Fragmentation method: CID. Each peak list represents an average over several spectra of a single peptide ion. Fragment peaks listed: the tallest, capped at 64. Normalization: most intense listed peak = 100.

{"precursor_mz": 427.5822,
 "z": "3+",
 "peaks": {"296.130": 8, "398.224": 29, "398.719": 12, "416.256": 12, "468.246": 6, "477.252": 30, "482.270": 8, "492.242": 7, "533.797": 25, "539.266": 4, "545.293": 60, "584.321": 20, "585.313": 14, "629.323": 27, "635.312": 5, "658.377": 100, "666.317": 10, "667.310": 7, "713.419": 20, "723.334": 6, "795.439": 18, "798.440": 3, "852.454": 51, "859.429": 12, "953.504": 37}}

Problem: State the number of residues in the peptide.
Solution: 11 amino acid residues.

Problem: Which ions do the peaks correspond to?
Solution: y3 +QIR = 416.256, y4 +E = 545.293, y5 +I = 658.377, y6 +H = 795.439, y6^2 = 398.224, y7 +G = 852.454, y8 +T = 953.504, y8^2 = 477.252, y9^2 +L = 533.797, y10^2 +T = 584.321, y8-H2O^2 = 468.246, internal TGH = 296.130, y6^2 iso1 = 398.719

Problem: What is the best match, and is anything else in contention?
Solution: LTLTGHIEQIR, secure, 99%

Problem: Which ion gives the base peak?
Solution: Ion: y5. m/z: 658.377. Corresponds to the last 5 residues (IEQIR), charge 1+.

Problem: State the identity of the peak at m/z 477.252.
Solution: The peak at m/z 477.252 is y8^2: the last 8 residues (TGHIEQIR), charge 2+.

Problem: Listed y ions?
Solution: y3, y4, y5, y6, y7, y8, y9 and y10.